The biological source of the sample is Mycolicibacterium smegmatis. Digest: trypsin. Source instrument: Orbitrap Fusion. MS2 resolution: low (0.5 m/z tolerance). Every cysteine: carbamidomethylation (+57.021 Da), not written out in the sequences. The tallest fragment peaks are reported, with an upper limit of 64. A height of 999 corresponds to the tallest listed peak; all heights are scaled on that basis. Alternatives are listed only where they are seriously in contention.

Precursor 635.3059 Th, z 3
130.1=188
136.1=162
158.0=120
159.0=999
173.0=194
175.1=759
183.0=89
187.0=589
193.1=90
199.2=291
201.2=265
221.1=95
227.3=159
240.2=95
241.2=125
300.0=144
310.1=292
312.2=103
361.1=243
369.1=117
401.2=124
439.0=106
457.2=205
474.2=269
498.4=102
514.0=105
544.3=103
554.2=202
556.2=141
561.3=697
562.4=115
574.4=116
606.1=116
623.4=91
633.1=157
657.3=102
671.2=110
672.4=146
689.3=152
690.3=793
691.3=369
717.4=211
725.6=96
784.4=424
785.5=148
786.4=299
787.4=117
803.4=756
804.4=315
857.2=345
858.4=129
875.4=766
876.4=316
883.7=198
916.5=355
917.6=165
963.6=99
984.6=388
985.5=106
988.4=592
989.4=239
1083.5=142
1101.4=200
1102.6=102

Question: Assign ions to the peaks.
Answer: y1 +R = 175.1 | y3 +AD = 361.1 | y4 +L = 474.2 | y5 +S = 561.3 | y6 +E = 690.3 | y7 +L = 803.4 | y8 +L = 916.5 | b2 +AD = 187.0 | b5 +HDD = 554.2 | b6 +Y = 717.4 | b8 +SA = 875.4 | b9 +I = 988.4 | b10 +L = 1101.4 | y4-17 = 457.2 | y5-17 = 544.3 | y7-17 = 786.4 | a2 = 159.0 | a6 = 689.3 | b12^2 or y6-18 = 672.4 | imm Y = 136.1 | y5 iso1 = 562.4 | y6 iso1 = 691.3 | y7-17 iso1 = 787.4 | y7 iso1 = 804.4 | b8 iso1 = 876.4 | y8 iso1 = 917.6 | b9 iso1 = 989.4 | b10 iso1 = 1102.6

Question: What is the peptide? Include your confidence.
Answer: ADHDDYSAILLESLADR (prob. 0.99)